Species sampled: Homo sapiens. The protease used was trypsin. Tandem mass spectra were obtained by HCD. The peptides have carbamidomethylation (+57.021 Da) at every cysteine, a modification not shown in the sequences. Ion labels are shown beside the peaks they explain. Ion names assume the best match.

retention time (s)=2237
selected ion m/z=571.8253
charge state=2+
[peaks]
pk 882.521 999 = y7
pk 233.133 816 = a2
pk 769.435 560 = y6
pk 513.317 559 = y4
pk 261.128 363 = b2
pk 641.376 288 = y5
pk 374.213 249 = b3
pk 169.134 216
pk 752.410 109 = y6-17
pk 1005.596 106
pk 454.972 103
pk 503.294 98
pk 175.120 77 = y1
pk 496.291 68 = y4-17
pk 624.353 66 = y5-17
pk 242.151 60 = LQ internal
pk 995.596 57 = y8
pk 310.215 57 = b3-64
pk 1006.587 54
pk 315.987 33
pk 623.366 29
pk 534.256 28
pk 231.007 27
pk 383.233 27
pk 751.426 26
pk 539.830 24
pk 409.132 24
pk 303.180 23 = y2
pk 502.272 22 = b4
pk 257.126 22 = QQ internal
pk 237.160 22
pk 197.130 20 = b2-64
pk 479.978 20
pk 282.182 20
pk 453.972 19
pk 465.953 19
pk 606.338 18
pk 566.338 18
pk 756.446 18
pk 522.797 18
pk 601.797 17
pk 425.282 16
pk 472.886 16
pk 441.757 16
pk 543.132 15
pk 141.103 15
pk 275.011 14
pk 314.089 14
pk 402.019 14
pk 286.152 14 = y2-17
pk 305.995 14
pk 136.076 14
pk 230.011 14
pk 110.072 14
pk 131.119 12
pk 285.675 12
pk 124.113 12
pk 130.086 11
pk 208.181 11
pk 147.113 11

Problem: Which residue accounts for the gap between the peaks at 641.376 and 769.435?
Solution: With a residue mass of 128.059, glutamine (Q) matches the gap of 128.059.

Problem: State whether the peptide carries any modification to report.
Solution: Yes; oxidation on M1.

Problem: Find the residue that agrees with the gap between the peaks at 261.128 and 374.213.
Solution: Measured gap 113.085 versus residue mass 113.084: a match to leucine or isoleucine (L/I).

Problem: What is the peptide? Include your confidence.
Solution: M[+15.9949]ILQQPLQR
How sure: 99%

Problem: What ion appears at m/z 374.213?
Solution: mz=374.213; ion=b3; description=the first 3 residues (MIL), charge 1+

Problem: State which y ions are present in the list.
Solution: y1, y2, y4, y5, y6, y7 and y8.